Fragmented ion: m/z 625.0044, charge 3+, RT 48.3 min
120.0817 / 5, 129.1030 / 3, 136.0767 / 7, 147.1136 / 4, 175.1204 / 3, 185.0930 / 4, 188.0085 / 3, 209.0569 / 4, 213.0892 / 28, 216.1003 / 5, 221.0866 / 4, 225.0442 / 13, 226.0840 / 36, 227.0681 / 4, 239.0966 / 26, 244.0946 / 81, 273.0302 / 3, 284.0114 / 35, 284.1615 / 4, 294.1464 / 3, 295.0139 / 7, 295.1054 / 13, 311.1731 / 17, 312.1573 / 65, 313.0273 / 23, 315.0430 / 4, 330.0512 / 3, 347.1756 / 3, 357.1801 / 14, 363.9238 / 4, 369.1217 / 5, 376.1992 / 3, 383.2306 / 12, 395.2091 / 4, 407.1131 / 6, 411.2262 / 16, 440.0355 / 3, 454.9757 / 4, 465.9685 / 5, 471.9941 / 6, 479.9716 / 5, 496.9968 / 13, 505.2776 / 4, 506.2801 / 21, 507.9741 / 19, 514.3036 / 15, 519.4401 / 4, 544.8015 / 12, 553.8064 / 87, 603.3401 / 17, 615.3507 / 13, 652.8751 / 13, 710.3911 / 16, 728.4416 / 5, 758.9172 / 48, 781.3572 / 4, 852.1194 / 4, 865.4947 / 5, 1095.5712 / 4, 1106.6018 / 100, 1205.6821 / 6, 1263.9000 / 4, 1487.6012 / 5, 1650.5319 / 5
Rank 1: ENIPDVVPGSHLTPIER
Probability correct: 0.99
Modified residues: none; Monoisotopic mass: 1871.9741 Da; Share of listed intensity explained: 68%; Bonds covered: 12 of 16; Taxon: Homo sapiens; Neutral mass: 1871.991 Da; Residues the ladder does not order: E1-N2, G9-S10, P14-E16
Ion assignments: 175.1204 is y1, 514.3036 is y4, 615.3507 is y5, 728.4416 is y6, 865.4947 is y7, 505.2776 is y9²⁺, 1106.6018 is y10, 553.8064 is y10²⁺, 1205.6821 is y11, 603.3401 is y11²⁺, 652.8751 is y12²⁺, 710.3911 is y13²⁺, 758.9172 is y14²⁺, 506.2801 is y14³⁺, 244.0946 is b2, 357.1801 is b3, 544.8015 is y10-H2O²⁺, 226.0840 is b2-H2O, 227.0681 is b2-NH3, 216.1003 is a2, 185.0930 is internal PD-CO, 213.0892 is internal PD, 312.1573 is internal PDV, 395.2091 is internal GSHL, 411.2262 is internal PDVV

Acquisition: Taxonomy: Homo sapiens. Ions fragmented via HCD.